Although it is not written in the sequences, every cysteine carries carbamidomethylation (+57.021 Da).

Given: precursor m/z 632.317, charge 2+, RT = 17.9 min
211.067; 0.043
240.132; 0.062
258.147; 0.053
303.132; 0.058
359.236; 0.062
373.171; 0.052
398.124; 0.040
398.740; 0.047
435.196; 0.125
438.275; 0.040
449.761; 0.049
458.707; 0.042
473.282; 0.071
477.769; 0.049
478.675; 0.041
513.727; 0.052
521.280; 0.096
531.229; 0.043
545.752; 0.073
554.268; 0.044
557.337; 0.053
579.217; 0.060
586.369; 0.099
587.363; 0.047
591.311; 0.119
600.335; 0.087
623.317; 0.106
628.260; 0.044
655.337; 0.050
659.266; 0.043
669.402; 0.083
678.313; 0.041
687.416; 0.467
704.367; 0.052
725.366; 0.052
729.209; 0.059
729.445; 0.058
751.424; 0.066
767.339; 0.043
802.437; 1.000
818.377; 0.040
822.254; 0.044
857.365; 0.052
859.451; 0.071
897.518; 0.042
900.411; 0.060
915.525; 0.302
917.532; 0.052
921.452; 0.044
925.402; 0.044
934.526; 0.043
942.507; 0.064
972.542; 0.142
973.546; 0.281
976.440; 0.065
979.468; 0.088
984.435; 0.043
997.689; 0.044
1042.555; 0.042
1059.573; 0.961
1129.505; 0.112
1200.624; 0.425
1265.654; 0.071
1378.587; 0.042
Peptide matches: {"GM(ox)SGLDTLNALR": "99%"}
Mods: oxidation on M2
Elemental formula: C51H90N16O19S
Backbone bonds with an ion: 9 of 11
Neutral mass: 1262.619 Da
Stretches of unproven order: G1-M2, L11-R12
Annotation:
802.44: y(7)
1059.57: y(10)
687.42: y(6)
915.53: y(8)
972.54: y(9)
623.32: parent-18^2+
586.37: y(5)
521.28: y(10)-18^2+
669.40: y(6)-18
473.28: y(4)
976.44: b(10)
359.24: y(3)
373.17: internal-SGLD
449.76: y(8)-17^2+
477.77: y(9)-18^2+
1042.56: y(10)-17
897.52: y(8)-18

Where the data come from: Cleavage enzyme: trypsin. Instrument = timsTOF Pro.